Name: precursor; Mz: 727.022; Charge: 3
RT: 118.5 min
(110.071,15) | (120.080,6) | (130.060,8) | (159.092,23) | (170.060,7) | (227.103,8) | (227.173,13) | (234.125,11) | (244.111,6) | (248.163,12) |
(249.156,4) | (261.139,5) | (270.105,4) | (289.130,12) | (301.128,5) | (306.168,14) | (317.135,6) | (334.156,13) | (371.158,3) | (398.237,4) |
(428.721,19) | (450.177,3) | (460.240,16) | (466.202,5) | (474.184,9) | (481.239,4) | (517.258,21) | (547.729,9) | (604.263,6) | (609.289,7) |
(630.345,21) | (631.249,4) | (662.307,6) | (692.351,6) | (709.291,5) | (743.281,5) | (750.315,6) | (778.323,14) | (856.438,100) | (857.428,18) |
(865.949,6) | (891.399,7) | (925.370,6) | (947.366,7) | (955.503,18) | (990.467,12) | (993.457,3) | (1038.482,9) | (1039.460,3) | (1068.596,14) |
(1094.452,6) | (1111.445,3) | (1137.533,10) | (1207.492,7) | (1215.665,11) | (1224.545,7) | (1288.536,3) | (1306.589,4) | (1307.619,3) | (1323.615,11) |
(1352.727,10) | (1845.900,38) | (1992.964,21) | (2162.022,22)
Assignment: WFDTNYHFIVPELGPDTK - near certain, 99%
Share of listed intensity explained: 67% | Backbone bonds with an ion: 12 of 17 | Measured neutral mass: 2178.044 Da | Order taken from the database: T4-Y6, P11-E12, P15-D16, T17-K18
Peaks accounted for:
* 248.163 = y2
* 460.240 = y4
* 517.258 = y5
* 630.345 = y6
* 856.438 = y8
* 428.721 = y8++
* 955.503 = y9
* 1068.596 = y10
* 1215.665 = y11
* 1352.727 = y12
* 865.949 = y15++
* 1845.900 = y16
* 1992.964 = y17
* 334.156 = b2
* 1111.445 = b8
* 1224.545 = b9
* 1323.615 = b10
* 662.307 = b10++
* 857.428 = y15-NH3++
* 947.366 = b7-NH3
* 474.184 = b7-NH3++
* 1094.452 = b8-NH3
* 547.729 = b8-NH3++
* 604.263 = b9-NH3++
* 1306.589 = b10-NH3
* 227.103 = internal PE
* 301.128 = internal YH
* 371.158 = internal GPDT
* 609.289 = internal PELGPD
* 110.071 = Imm-H
* 120.080 = Imm-F
* 159.092 = Imm-W

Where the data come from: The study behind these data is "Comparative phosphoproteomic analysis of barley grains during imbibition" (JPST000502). Embryos from imbibed half-grains were extracted in 8 M urea, digested with Lys-C and trypsin, and SDB-XC desalted. Phosphopeptides were enriched by HAMMOC titania tips and analysed by LC-MS/MS on a TripleTOF 5600. Experimental condition: organism: Hordeum vulgare; strain: Golden Promise; material: embryo; extract: phosphopeptide enrichment (HAMMOC, titania). The protein sample was treated with trypsin for digestion. The mass spectrometer was TripleTOF 5600.